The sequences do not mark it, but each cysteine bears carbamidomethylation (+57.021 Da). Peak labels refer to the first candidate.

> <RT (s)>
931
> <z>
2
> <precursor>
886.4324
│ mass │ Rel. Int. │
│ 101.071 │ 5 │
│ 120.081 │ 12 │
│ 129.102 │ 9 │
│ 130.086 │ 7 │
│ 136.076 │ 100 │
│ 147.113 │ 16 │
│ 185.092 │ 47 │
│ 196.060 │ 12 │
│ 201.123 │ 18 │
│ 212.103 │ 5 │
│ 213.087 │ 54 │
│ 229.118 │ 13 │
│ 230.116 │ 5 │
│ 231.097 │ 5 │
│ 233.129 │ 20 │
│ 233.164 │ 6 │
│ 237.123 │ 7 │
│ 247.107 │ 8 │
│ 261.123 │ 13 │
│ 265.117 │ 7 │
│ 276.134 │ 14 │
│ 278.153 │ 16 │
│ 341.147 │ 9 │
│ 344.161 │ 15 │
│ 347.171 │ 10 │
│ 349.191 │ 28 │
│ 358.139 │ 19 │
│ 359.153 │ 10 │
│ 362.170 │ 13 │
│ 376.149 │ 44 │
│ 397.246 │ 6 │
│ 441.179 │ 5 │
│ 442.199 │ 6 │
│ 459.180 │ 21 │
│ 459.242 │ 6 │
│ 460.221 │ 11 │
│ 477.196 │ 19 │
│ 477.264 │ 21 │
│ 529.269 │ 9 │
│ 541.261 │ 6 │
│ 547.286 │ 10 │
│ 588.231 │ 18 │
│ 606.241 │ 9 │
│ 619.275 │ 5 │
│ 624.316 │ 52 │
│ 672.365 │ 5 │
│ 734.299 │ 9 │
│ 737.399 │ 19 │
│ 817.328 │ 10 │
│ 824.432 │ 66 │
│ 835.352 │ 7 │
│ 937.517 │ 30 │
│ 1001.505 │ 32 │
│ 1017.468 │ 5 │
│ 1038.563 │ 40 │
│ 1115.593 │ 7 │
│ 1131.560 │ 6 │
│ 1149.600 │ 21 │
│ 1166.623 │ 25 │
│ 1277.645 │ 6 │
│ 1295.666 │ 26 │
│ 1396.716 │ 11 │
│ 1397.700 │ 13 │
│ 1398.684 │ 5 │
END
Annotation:
mz,ion
136.076,Y immonium
824.432,y(7)
213.087,b(2)
624.316,y(5)
185.092,a(2)
376.149,b(3)
1038.563,y(9)
937.517,y(8)
349.191,y(3)
1295.666,y(11)
1166.623,y(10)
1149.600,y(10)-NH3
737.399,y(6)
358.139,b(3)-H2O
477.196,b(4)
201.123,internal IS
588.231,b(5)-H2O
147.113,y(1)
278.153,y(2)
344.161,internal PYT-H2O
276.134,internal FQ
261.123,y(2)-NH3
362.170,internal PYT
120.081,F immonium
1396.716,y(12)
460.221,y(4)-NH3
347.171,internal FQA
359.153,internal TEQ
817.328,b(7)-H2O
129.102,y(1)-H2O
734.299,b(6)
341.147,internal TEQ-H2O
606.241,b(5)
247.107,internal YT-H2O
130.086,y(1)-NH3
237.123,internal YT-CO
835.352,b(7)
265.117,internal YT
1277.645,y(11)-H2O
619.275,internal PYTEQ
231.097,internal TE
101.071,Q immonium
Possible peptides: {"DPYTEQTISLFQAMK": "confident, 99%"}
Modified residues: none
Matched intensity: 79%
Backbone bonds with an ion: 12 of 14

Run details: Proteolysis was carried out with trypsin. Spectra were acquired on Orbitrap Fusion Lumos.